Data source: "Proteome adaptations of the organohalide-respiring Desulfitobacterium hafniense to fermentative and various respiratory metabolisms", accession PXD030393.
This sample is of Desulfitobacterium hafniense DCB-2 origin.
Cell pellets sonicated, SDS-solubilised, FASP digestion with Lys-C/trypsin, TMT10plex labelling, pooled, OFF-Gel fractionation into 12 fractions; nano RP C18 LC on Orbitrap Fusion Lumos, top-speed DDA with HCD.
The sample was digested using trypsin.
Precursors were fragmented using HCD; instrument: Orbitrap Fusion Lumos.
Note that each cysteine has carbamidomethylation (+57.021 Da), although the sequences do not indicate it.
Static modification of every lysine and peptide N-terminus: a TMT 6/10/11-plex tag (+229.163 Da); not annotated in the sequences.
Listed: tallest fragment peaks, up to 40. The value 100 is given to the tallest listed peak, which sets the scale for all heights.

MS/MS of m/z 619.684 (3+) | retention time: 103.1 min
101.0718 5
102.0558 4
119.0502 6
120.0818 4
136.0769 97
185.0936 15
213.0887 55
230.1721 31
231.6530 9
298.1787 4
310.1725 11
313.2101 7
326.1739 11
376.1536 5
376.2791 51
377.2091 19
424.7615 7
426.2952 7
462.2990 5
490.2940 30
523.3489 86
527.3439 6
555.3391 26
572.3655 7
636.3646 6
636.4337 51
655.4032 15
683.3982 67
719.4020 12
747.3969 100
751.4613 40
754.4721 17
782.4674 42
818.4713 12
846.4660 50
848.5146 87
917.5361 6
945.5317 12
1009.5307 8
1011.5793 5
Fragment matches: 376.2791 y1, 523.3489 y2, 636.4337 y3, 751.4613 y4, 848.5146 y5, 424.7615 y5^2, 1011.5793 y6, 377.2091 b1, 490.2940 b2, 747.3969 b4, 846.4660 b5, 1009.5307 b6, 426.2952 b2-CH4SO, 555.3391 b3-CH4SO, 683.3982 b4-CH4SO, 782.4674 b5-CH4SO, 945.5317 b6-CH4SO, 462.2990 a2, 719.4020 a4, 818.4713 a5, 185.0936 PD-CO internal, 213.0887 PD internal, 326.1739 PDI internal, 376.1536 YPD internal, 101.0718 imm(Q), 102.0558 imm(E), 120.0818 imm(F), 136.0769 imm(Y), 230.1721 cleaved tag
First choice: M(ox)IEQVYPDIFK
Match probability: 99%
Theoretical neutral mass: 1856.0160 Da
Cleavages seen: 9 of 10
Protein: Beta-lactamase domain protein (Dhaf_4704, B8FXU8)
Position in protein: 1-11
Protein's organism: Desulfitobacterium hafniense
Measured neutral mass: 1856.030 Da